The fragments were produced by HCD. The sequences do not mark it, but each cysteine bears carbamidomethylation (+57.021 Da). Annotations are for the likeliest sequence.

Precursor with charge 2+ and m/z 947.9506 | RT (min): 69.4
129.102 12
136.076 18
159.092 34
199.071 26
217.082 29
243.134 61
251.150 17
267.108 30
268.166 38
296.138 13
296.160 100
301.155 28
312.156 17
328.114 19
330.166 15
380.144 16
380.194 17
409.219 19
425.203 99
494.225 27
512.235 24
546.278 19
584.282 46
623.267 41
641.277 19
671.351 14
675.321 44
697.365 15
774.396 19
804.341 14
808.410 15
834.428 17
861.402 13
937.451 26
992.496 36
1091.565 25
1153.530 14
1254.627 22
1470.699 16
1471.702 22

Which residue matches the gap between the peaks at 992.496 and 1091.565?
The separation is 99.069, consistent with valine (V) at residue mass 99.068.

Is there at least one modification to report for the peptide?
Yep: cyclisation to pyroglutamate on the N-terminus.

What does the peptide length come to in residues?
It has 16 residues.

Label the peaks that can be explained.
[(584.282, "y4"), (697.365, "y5"), (834.428, "y6"), (992.496, "y8"), (1091.565, "y9"), (1254.627, "y10"), (1470.699, "y12"), (296.160, "b3"), (425.203, "b4"), (512.235, "b5"), (641.277, "b6"), (804.341, "b7"), (494.225, "b5-H2O"), (623.267, "b6-H2O"), (268.166, "a3"), (199.071, "int ES-H2O"), (217.082, "int ES"), (243.134, "int LE"), (251.150, "int HL"), (267.108, "int HE"), (312.156, "int LES-H2O"), (330.166, "int LES"), (380.144, "int SEY"), (380.194, "int LHE"), (409.219, "int SAHL"), (136.076, "imm. Y"), (159.092, "imm. W"), (1471.702, "y12 13C")]

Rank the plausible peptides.
#1 (pyro)-QALESEYVSAHLHEWI | confident